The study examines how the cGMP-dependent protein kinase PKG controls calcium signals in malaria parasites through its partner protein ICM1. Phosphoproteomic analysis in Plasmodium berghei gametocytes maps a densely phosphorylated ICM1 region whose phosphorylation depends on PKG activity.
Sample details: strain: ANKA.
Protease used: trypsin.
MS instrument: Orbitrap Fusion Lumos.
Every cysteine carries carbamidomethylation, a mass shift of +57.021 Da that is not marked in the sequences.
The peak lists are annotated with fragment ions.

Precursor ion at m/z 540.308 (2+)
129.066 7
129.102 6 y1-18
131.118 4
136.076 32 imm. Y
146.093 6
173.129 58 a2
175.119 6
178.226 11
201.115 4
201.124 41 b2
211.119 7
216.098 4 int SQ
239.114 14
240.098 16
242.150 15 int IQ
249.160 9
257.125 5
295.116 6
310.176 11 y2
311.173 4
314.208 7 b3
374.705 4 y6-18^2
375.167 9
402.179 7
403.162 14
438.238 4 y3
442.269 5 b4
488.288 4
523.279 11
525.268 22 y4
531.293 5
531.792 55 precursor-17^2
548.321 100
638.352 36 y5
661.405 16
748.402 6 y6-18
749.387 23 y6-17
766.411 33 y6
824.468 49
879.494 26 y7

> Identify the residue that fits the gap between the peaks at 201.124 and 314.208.
gap=113.084; residue=leucine or isoleucine (L/I); residue mass=113.084

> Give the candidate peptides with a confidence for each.
SLIQISQYK
P(correct): 0.99

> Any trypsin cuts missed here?
No.

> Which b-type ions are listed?
b2, b3 and b4.

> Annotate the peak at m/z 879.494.
The ion observed at m/z 879.494 is y7. It represents the last 7 residues (IQISQYK), charge 1+.

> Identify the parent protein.
HECT-type E3 ubiquitin transferase (PBANKA_0704500, A0A509AID3), residues 7263 to 7271.